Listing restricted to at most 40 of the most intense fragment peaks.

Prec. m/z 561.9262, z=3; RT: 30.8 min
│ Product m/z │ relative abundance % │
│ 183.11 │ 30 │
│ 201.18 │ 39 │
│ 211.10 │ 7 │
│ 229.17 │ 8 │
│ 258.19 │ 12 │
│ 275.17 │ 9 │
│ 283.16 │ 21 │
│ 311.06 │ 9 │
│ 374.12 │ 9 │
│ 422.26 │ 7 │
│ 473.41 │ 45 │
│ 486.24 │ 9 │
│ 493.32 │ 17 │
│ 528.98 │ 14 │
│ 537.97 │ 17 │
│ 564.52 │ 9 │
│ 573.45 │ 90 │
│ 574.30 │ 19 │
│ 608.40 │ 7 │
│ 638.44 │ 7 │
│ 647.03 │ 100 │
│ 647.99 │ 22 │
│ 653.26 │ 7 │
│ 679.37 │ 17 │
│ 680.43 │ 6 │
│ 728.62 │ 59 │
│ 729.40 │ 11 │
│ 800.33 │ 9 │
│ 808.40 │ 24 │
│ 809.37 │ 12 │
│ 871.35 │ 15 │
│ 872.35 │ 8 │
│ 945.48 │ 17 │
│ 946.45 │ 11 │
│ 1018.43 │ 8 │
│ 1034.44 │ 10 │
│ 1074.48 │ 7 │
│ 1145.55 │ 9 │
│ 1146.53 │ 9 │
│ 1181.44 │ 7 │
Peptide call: EVYFAEHEADAFQK
Posterior probability: 99%
Modified residues: none
Monoisotopic mass: 1682.7577 Da
Intensity explained: 75%
Neutral mass: 1682.757 Da
Order not fixed by the main ion series: E1-V2, Q13-K14
Peak annotations: 275.17 = y(2); 422.26 = y(3); 493.32 = y(4); 608.40 = y(5); 679.37 = y(6); 808.40 = y(7); 945.48 = y(8); 473.41 = y(8)^2; 1074.48 = y(9); 537.97 = y(9)^2; 1145.55 = y(10); 573.45 = y(10)^2; 647.03 = y(11)^2; 728.62 = y(12)^2; 486.24 = y(12)^3; 229.17 = b(2); 258.19 = y(2)-NH3; 528.98 = y(9)-H2O^2; 564.52 = y(10)-H2O^2; 211.10 = b(2)-H2O; 374.12 = b(3)-H2O; 201.18 = a(2); 680.43 = y(6) 13C; 809.37 = y(7) 13C; 946.45 = y(8) 13C

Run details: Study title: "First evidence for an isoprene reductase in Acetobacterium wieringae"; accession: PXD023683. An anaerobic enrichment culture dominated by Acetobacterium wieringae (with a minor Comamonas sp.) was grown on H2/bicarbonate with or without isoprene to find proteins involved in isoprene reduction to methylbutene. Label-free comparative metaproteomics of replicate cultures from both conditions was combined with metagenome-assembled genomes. Sample conditions: organism: enrichment culture (Acetobacterium wieringae and Comamonas sp.); material: cells; medium: H2/bicarbonate minimal medium; treatment: no isoprene; time: 10 days. Protease: trypsin. The instrument was Orbitrap Fusion Lumos, and the fragmentation method was HCD. Expect fragment mass errors of up to 0.5 m/z.